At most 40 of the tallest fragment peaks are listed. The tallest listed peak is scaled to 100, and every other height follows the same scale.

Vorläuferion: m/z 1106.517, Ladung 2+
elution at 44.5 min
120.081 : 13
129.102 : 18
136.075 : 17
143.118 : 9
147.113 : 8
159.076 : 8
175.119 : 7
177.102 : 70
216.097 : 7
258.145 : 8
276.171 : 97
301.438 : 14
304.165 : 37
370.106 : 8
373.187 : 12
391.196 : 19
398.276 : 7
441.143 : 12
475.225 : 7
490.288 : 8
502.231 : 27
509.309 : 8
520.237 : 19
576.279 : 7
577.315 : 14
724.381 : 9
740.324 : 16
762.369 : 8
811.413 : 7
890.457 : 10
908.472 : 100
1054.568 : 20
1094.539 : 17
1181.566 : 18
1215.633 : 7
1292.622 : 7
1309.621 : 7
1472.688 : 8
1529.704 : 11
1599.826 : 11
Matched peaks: F immonium 120.081 | y1-H2O 129.102 | Y immonium 136.075 | y1 147.113 | a1 177.102 | internal QS 216.097 | y2-H2O 258.145 | a2 276.171 | b2 304.165 | b3-H2O 373.187 | b3 391.196 | y4 490.288 | b4-H2O 502.231 | b4 520.237 | y5 577.315 | y6 724.381 | b6 740.324 | y7 811.413 | y8-H2O 890.457 | y8 908.472 | y9 1094.539 | y10 1181.566 | y11-NH3 1292.622 | y11 1309.621 | y12 1472.688 | y13 1529.704
Best candidate: (+57.02)-FVSEYGYQSWPSFSTLEK
How sure: 75%
Other candidates: anything else 25%
Neutral mass: 2211.019 Da

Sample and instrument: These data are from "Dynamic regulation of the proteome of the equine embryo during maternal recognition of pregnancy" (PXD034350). Sample origin: Equus caballus. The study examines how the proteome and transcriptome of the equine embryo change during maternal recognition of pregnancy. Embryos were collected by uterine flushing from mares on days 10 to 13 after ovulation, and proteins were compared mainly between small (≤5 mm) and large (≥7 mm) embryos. Sample details: material: embryo (conceptus). enzyme=trypsin. Mass spectrometer: Q Exactive HF. Fragmentation method: HCD.